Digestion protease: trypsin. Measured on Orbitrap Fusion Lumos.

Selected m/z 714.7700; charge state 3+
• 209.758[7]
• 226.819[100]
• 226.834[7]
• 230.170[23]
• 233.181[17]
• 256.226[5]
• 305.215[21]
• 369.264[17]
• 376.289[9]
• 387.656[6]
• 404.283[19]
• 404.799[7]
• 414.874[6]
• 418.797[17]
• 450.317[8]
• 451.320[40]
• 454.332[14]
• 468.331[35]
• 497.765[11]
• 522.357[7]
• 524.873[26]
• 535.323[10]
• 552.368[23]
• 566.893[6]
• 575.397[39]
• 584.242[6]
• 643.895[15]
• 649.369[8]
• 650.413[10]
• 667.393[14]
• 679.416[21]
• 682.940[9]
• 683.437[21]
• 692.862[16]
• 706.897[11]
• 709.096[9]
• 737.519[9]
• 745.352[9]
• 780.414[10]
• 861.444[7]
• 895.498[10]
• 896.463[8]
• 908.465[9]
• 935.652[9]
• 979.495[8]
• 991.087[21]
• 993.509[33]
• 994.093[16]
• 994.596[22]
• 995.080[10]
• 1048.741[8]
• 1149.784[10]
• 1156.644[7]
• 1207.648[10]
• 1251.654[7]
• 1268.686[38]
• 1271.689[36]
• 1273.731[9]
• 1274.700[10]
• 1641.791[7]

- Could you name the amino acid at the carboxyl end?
  That is lysine (K).

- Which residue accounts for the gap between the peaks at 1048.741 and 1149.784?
  The peaks are 101.043 apart, matching threonine (T) with residue mass 101.048.

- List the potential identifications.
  {"[TMTpro]-K[TMTpro]VVLTPNDDTK[TMTpro]": "confident"}

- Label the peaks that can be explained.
  * 305.22 = cleaved tag
* 369.26 = b1(2+)
* 418.80 = b2(2+)
* 451.32 = y1
* 468.33 = b3(2+)
* 524.87 = b4(2+)
* 552.37 = y2
* 575.40 = b5(2+)
* 667.39 = y3
* 709.10 = precursor-17(3+)
* 737.52 = b1
* 896.46 = y5
* 935.65 = b3
* 993.51 = y6
* 1048.74 = b4
* 1149.78 = b5
* 1207.65 = y8